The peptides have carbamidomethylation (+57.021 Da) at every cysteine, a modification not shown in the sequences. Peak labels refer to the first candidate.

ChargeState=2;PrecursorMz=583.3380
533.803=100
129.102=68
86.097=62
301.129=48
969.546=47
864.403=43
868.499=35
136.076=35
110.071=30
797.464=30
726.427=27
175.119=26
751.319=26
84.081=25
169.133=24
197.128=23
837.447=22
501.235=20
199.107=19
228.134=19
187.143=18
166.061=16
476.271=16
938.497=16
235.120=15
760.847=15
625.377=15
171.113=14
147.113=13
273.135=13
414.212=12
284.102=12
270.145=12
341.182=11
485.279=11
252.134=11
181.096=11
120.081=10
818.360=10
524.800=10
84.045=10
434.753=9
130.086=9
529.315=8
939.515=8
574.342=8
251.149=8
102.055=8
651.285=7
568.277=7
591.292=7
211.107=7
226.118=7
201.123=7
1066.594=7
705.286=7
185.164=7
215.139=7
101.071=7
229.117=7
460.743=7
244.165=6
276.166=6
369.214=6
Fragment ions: y1 (175.12), y5 (625.38), y6 (726.43), y7 (797.46), y8 (868.50), y8 2+ (434.75), y9 (969.55), y9 2+ (485.28), y10 (1066.59), y10 2+ (533.80), b2 (197.13), b4 (369.21), y9-H2O 2+ (476.27), y10-H2O 2+ (524.80), a2 (169.13), internal PT-CO (171.11), internal PT-H2O (181.10), internal PT (199.11), internal HL (251.15), internal PTA-H2O (252.13), internal PTA (270.15), internal PTAA (341.18), Imm-L/I (86.10), Imm-H (110.07)
Plausible peptides: {"VPTAATSHLLR": 0.99}
Formula: C51H88N16O15; Error: -0.1 ppm; Intensity explained: 48%; Bond coverage: 7 of 10; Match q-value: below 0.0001; From protein: Elongation factor 1-beta (A0A7M7G5E6); Protein positions: 44-54; Measured neutral mass: 1164.661 Da

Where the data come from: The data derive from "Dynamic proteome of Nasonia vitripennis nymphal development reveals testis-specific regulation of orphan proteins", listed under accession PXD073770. The analysed material came from Nasonia vitripennis. Protein cleavage by trypsin. Spectra were acquired on Q Exactive HF.